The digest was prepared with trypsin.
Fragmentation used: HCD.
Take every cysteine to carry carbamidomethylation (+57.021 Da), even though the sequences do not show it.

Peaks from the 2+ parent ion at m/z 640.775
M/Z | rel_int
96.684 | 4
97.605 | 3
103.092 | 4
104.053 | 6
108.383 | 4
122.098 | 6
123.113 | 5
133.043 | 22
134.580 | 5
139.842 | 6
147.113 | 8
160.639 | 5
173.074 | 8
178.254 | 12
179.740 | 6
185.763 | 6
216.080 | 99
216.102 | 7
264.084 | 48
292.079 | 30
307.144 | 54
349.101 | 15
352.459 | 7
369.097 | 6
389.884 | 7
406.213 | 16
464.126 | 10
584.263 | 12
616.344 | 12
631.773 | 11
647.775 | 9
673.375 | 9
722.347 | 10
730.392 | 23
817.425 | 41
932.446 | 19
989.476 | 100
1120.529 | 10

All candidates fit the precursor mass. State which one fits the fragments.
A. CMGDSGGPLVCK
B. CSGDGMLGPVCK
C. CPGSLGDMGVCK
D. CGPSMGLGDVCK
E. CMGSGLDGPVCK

A - CMGDSGGPLVCK.

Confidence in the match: 99%
What each peak is:
mz,ion
104.053,imm M
133.043,a_1+
147.113,y_1+
264.084,a_2+
292.079,b_2+
307.144,y_2+
349.101,b_3+
406.213,y_3+
464.126,b_4+
616.344,y_5+
631.773,precursor-H2O++
673.375,y_6+
730.392,y_7+
817.425,y_8+
932.446,y_9+
989.476,y_10+
1120.529,y_11+